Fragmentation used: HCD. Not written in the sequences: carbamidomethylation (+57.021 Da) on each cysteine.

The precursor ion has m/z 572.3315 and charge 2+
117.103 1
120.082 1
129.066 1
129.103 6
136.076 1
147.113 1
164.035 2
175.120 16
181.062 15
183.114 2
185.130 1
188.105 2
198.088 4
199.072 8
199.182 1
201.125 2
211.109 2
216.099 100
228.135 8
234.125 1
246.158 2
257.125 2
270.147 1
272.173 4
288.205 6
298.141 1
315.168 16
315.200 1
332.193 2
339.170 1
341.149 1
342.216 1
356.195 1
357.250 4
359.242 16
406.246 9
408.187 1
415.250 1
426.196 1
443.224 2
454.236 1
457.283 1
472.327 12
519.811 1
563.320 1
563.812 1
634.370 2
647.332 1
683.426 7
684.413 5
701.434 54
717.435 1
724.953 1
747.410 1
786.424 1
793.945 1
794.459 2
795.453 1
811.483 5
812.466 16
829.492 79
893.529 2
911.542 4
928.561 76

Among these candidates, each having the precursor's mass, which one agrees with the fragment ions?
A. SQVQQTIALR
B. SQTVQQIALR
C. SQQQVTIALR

Answer A: SQVQQTIALR. The b and y ions that match come to 11 for A, 6 for B and 6 for C.

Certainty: 0.99
Fragment matches: y1 = 175.120, internal IA = 185.130, a2 = 188.105, b2-H2O = 198.088, b2-NH3 = 199.072, b2 = 216.099, internal QV = 228.135, internal QQ = 257.125, y2 = 288.205, b3-NH3 = 298.141, b3 = 315.168, y3-NH3 = 342.216, internal QVQ = 356.195, y3 = 359.242, y7-H2O++ = 406.246, y7++ = 415.250, b4-NH3 = 426.196, b4 = 443.224, y4 = 472.327, y9-H2O++ = 519.811, precursor-H2O++ = 563.320, precursor-NH3++ = 563.812, y6-H2O = 683.426, y6-NH3 = 684.413, y6 = 701.434, y7-H2O = 811.483, y7-NH3 = 812.466, y7 = 829.492, y8-NH3 = 911.542, y8 = 928.561